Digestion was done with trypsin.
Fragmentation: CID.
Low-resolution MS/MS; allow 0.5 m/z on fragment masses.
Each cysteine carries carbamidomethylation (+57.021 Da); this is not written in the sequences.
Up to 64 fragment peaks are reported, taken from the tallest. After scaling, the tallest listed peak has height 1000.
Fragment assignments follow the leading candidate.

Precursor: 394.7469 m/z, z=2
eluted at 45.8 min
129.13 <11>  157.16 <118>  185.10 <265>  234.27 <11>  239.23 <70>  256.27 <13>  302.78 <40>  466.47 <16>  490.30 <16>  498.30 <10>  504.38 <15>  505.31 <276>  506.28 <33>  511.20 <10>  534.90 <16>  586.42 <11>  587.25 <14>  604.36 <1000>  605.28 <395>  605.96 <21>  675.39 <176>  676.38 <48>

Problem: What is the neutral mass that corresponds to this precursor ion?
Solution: Evaluating 2 × (m/z − 1.00728) gives 787.479 Da.

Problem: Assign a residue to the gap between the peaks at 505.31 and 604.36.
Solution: Gap 99.05: valine (V), residue mass 99.07.

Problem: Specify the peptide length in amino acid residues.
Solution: Peptide length = 8 residues.

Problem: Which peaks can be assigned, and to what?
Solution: 604.36 [y6]; 605.28 [y6 isotope]; 505.31 [y5]; 185.10 [b2]; 675.39 [y7]; 157.16 [a2]; 676.38 [y7 isotope]; 302.78 [y6++]; 506.28 [y5 isotope]; 498.30 [b5]

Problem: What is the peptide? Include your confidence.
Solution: IAVITGSK
Estimated probability: 99%

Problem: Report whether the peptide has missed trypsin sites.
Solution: No missed cleavages.

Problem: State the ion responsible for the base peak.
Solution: At m/z 604.36 the ion is y6, which denotes the last 6 residues (VITGSK), charge 1+.